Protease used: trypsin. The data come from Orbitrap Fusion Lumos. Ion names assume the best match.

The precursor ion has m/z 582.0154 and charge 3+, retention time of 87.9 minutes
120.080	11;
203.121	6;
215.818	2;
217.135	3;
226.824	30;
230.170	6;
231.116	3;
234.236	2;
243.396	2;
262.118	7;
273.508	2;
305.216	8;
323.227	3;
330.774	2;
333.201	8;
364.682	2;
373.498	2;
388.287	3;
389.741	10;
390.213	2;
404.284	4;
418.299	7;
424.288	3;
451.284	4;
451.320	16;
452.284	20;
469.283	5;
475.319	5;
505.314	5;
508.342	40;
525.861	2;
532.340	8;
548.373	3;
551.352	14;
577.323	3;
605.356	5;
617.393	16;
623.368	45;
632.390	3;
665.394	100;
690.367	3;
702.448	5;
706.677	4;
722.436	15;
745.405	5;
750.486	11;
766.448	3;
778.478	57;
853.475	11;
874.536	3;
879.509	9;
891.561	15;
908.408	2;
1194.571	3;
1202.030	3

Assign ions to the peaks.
{"imm. F": 120.08, "internal MV-CO": 203.12, "internal MV": 231.12, "cleaved tag": 305.22, "a1": 424.29, "y1": 451.32, "b1": 452.28, "y2": 508.34, "b2": 551.35, "y3-H2O": 605.36, "y3": 623.37, "b3": 665.39, "y4": 722.44, "a4": 750.49, "b4": 778.48, "y5": 853.48, "b5-NH3": 874.54, "b5": 891.56}

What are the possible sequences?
{"(tmtpro)-FVNILMVDGK(tmtpro)": "99%"}

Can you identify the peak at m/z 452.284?
Peak m/z 452.284 -> b1: the first residue (F), charge 1+.

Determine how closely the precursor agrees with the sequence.
Expected m/z 582.0156; deviation -0.4 ppm.

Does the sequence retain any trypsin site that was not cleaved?
Count: 0.